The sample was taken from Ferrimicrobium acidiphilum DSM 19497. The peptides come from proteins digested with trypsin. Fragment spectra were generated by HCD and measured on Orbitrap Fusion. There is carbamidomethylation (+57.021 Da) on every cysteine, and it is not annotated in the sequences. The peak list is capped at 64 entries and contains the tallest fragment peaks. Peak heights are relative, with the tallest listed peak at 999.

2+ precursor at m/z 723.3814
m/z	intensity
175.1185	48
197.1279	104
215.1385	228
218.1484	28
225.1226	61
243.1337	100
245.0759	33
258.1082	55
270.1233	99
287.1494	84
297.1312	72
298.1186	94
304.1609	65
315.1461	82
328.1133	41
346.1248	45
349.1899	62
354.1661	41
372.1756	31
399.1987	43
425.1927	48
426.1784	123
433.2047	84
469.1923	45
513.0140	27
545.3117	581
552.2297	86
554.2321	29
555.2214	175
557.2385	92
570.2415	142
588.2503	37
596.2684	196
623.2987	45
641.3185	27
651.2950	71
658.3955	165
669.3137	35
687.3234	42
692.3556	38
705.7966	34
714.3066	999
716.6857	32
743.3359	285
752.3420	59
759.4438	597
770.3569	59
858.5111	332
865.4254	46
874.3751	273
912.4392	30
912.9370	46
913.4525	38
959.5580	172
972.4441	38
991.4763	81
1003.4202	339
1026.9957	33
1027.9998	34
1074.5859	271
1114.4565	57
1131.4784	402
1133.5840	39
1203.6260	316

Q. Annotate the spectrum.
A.
y2 218.1484
y3 349.1899
y5 545.3117
y6 658.3955
y7 759.4438
y8 858.5111
y9 959.5580
y10 1074.5859
y11 1203.6260
b2 243.1337
b3 372.1756
b5 588.2503
b6 687.3234
b2-H2O 225.1226
b3-H2O 354.1661
b4-H2O 469.1923
b5-H2O 570.2415
b6-H2O 669.3137
b7-H2O 770.3569
a2 215.1385
PV internal 197.1279
Q(+0.98)D internal 245.0759
Q(+0.98)DT-H2O internal 328.1133
Q(+0.98)DT internal 346.1248

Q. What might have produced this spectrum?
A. EIQ(+0.98)DTVTIPVMAK
ID confidence: 99%
Alternatives: none